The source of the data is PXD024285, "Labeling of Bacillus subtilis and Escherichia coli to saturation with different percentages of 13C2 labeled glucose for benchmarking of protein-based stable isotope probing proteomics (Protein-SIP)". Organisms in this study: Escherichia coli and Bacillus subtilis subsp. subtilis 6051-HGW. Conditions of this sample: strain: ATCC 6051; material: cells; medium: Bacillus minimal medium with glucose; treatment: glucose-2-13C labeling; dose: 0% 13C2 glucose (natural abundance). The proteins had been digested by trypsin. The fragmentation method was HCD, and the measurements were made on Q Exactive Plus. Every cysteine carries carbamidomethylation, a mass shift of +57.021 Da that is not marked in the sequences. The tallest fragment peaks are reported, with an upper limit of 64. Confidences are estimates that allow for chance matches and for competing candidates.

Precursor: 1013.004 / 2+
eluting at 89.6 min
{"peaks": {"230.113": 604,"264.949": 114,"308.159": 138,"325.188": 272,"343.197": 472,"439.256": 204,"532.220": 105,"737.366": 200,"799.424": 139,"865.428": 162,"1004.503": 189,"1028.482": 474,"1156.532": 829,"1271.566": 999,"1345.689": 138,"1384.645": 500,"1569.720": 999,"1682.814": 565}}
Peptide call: QTLLGQIN(+0.98)GAYQSEQFAR
Probability: 99%
Modified residues: deamidation on N8
Elemental formula: C88H137N25O30
Matched intensity: 91%
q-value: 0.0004
Protein's organism: Bacillus subtilis
Order not fixed by the main ion series: Q1-T2, G5-Q6, G9-A10, S13-R18
Labelled peaks: b(2) (230.11); b(3)-18 (325.19); b(3) (343.20); b(4)-17 (439.26); y(6) (737.37); y(7) (865.43); precursor-17(2+) (1004.50); y(8) (1028.48); y(10) (1156.53); y(11) (1271.57); y(12) (1384.65); y(14) (1569.72); y(15) (1682.81)